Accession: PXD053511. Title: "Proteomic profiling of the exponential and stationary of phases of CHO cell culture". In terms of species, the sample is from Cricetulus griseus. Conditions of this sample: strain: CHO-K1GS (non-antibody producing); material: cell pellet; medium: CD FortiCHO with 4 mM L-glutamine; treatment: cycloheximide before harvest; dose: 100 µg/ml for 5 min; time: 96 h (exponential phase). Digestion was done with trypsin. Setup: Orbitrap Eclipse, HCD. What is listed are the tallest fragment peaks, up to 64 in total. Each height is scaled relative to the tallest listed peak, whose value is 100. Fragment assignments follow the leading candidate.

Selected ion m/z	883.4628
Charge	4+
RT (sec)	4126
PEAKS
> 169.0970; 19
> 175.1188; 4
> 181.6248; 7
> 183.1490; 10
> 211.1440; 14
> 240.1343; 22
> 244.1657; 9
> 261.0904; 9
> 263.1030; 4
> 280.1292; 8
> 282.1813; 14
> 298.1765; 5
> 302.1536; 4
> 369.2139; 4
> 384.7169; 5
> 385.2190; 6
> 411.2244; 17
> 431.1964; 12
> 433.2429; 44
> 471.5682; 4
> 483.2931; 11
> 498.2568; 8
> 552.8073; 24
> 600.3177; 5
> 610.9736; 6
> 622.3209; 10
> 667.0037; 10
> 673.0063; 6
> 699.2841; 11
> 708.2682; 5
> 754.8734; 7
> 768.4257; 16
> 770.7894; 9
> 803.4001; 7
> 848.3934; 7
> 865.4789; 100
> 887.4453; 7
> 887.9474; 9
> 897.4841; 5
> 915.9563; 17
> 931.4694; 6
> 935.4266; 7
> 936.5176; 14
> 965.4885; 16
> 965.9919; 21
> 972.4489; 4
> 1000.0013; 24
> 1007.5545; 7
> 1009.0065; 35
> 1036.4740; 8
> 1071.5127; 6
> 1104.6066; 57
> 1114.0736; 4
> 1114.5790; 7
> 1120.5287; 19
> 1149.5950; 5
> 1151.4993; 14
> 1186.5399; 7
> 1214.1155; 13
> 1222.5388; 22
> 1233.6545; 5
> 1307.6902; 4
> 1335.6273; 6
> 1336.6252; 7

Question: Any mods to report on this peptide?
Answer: No, none to report.

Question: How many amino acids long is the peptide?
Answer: It contains 36 residues.

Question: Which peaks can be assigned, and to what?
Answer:
mz,ion
244.1657,y2
483.2931,y5
768.4257,y8
384.7169,y8²⁺
865.4789,y9
433.2429,y9²⁺
936.5176,y10
1007.5545,y11
1104.6066,y12
552.8073,y12²⁺
1233.6545,y13
211.1440,b2
699.2841,b6
1120.5287,b10
754.8734,b14²⁺
803.4001,b15²⁺
887.4453,b17²⁺
915.9563,b18²⁺
965.4885,b19²⁺
1009.0065,b20²⁺
1114.0736,b22²⁺
1149.5950,b23²⁺
1214.1155,b24²⁺
298.1765,y3-NH3
369.2139,y4-NH3
1000.0013,b20-H2O²⁺
183.1490,a2
169.0970,internal PA
240.1343,internal PAA
282.1813,internal PLA
411.2244,internal PLAE
887.9474,b17²⁺ iso1
965.9919,b19²⁺ iso1
1114.5790,b22²⁺ iso1

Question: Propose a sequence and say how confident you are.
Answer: LPEDDEPPARPPPPPPAGVSPLAEPAAPPSTPAAPK, probability 0.99
Further peaks fit a co-eluting peptide: MVQQLQEDVDMEDTS (2+), giving b5 600.3177, b8 972.4489, b9 1071.5127, b10 1186.5399